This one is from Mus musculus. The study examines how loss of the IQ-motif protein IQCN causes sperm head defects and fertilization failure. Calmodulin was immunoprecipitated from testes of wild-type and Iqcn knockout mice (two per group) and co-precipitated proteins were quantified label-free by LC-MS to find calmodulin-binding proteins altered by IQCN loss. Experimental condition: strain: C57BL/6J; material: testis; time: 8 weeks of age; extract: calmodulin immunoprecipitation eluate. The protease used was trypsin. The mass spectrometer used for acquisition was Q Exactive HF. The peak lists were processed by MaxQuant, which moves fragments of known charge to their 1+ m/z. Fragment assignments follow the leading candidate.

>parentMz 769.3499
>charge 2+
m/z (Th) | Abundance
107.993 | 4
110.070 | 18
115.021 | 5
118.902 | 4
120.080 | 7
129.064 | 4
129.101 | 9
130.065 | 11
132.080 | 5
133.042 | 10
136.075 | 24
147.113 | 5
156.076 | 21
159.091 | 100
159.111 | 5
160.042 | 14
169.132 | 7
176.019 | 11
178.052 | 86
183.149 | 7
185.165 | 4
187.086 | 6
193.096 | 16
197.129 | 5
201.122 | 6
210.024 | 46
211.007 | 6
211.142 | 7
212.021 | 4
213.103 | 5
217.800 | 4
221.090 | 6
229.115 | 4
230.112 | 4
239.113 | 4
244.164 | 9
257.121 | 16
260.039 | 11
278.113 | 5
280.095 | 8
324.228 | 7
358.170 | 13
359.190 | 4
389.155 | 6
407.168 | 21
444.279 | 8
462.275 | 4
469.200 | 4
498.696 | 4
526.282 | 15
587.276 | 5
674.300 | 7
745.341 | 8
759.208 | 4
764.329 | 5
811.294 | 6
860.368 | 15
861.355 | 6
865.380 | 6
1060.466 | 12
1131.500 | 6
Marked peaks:
159.091,Imm-W
136.075,Imm-Y
156.076,y1
407.168,b3
110.070,Imm-H
193.096,a2
257.121,y2
860.368,y8
358.170,y3
745.341,y7
674.300,y6
221.090,b2
201.122,internal SL
389.155,b3-H2O
587.276,y5
230.112,internal TQ
229.115,internal LD
469.200,y4-NH3
239.113,y2-H2O
Plausible peptides: {"GYWASLDASTQTTH": 0.99}
Mods: none | Elemental formula: C67H96N18O24 | Precursor mass error: +0.5 ppm | Cleavages seen: 9 of 13 | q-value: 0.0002 | Order not shown by the fragments: G1-Y2, A4-L6, T10-Q11